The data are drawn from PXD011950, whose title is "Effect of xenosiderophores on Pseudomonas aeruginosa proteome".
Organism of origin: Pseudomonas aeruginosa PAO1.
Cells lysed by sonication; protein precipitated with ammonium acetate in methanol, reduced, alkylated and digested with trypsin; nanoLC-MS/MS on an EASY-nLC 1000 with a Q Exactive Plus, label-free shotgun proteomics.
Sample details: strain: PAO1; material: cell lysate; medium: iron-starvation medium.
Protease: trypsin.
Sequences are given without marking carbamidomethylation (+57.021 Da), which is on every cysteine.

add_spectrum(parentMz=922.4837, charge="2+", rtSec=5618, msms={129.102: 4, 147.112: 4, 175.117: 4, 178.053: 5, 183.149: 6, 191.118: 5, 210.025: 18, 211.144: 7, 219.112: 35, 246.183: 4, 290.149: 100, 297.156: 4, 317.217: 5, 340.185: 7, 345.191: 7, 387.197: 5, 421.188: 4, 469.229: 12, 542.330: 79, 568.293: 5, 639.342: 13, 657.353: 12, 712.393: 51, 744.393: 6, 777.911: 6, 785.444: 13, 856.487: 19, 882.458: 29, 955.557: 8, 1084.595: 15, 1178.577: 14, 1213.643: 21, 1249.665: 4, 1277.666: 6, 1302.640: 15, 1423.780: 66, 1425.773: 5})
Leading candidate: FAAMPIEEVAKDPQAVK (almost certain, 99%)
Error: -1.2 ppm | Explained intensity: 83% | Bonds covered: 13 of 16 | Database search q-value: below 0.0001 | Source protein: Cbb3-type cytochrome c oxidase subunit (ccoP1, Q9I3G5) | Residues: 126-142 | Organism: Pseudomonas aeruginosa
Peak labels:
ion	m/z
y1	147.112
y2	246.183
y3	317.217
y5	542.330
y6	657.353
y7	785.444
y8	856.487
y9	955.557
y10	1084.595
y11	1213.643
y13	1423.780
y13++	712.393
y14++	777.911
b2	219.112
b3	290.149
b4	421.188
b12	1302.640
y1-H2O	129.102
y6-H2O	639.342
a2	191.118
PI-CO internal	183.149
PI internal	211.144
PQA internal	297.156
PIE internal	340.185
PIEE internal	469.229
PIEEV internal	568.293